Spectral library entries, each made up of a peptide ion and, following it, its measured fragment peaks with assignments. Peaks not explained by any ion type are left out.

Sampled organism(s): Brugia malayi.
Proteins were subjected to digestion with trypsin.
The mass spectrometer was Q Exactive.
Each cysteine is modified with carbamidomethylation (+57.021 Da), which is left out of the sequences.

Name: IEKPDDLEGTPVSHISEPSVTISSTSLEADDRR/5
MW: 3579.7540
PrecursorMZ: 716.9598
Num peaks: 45
102.055 377 immonium E
110.071 656 immonium H
166.113 211 y_2^2
167.081 153 int(PS-H2O)
173.128 185 int(IS-CO)
175.118 758 y_1
185.091 145 int(PS)
201.123 207 int(IS)
213.087 159 int(PD)
215.138 342 a_2
223.627 146 y_3^2
225.097 292 int(SH)
240.133 268 int(EK-H2O)
243.133 294 b_2
251.150 142 int(HI)
258.144 274 int(EK)
284.160 153 int(PVS)
328.113 346 int(PDD)
331.219 309 y_2
338.181 189 int(SHI)
421.218 195 int(PVSH)
441.196 157 int(PDDL)
470.733 175 b_8^2
549.768 204 b_10^2
575.277 361 y_10^2
578.624 161 y_16^3
578.959 259 y_16^3 13C
618.792 999 y_11^2
675.334 603 y_12^2
698.332 232 b_6
713.352 185 p-H2O^5
713.557 353 p-NH3^5
713.754 455 p-NH3^5 13C
725.857 869 y_13^2
775.384 144 y_14^2
811.412 160 b_7
828.414 719 y_23^3
867.434 578 y_16^2
881.102 224 y_25^3
924.116 175 y_26^3
924.453 405 b_17^2
975.469 314 y_18^2
1032.011 166 y_19^2
1066.021 200 b_20^2
1098.530 156 b_10
Est. probability: 0.99

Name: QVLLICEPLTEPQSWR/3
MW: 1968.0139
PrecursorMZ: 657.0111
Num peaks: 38
102.055 360 immonium E
133.043 224 immonium C(cam)
159.092 88 immonium W
175.118 181 y_1
183.149 295 int(PL-CO)
197.128 121 int(LT-H2O)
199.180 89 int(LL-CO)
200.139 273 a_2
210.123 106 b_2-H2O
211.143 147 int(PL)
215.138 86 int(LT)
226.118 103 int(PQ)
227.102 129 int(EP)
227.175 107 int(LL)
228.133 188 b_2
231.097 102 int(TE)
274.120 109 int(IC)
290.080 190 int(CE)
294.180 167 int(PLT-H2O)
312.190 85 int(PLT)
323.207 146 b_3-H2O
324.191 144 b_3-NH3
337.172 182 y_5^2
341.217 292 b_3
436.288 80 b_4-H2O
437.274 103 b_4-NH3
448.229 119 y_3
454.301 187 b_4
550.358 96 b_5-NH3
557.287 204 y_9^2
567.383 148 b_5
576.289 82 y_4
673.340 999 y_5
802.383 145 y_6
856.456 246 b_7
903.430 673 y_7
1016.511 103 y_8
1113.564 220 y_9
Est. probability: 0.99

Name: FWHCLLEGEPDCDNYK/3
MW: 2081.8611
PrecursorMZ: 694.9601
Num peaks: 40
102.055 373 immonium E
110.071 762 immonium H
120.081 430 immonium F
129.102 169 y_1-H2O
130.086 115 y_1-NH3
133.043 125 immonium C(cam)
136.076 260 immonium Y
147.113 189 y_1
159.076 78 int(EG-CO)
159.092 85 immonium W
169.060 83 int(EG-H2O)
185.092 100 int(PD-CO)
187.071 116 int(EG)
213.087 234 int(PD)
276.064 87 int(DC)
298.096 184 int(HC)
310.175 92 y_2
324.145 140 int(WH)
373.117 51 int(PDC)
411.180 50 int(HCL)
424.218 150 y_3
456.180 999 y_7^2
471.213 224 b_3
488.143 90 int(PDCD)
524.264 55 int(HCLL)
539.243 58 y_4
586.760 90 b_9^2
602.185 73 int(PDCDN)
603.246 65 a_4
631.243 134 b_4
699.275 144 y_5
716.330 54 a_5
744.326 127 b_5
814.301 183 y_6
857.408 156 b_6
911.354 777 y_7
986.453 152 b_7
1043.477 135 b_8
1097.410 68 y_9
1172.515 184 b_9
Est. probability: 0.99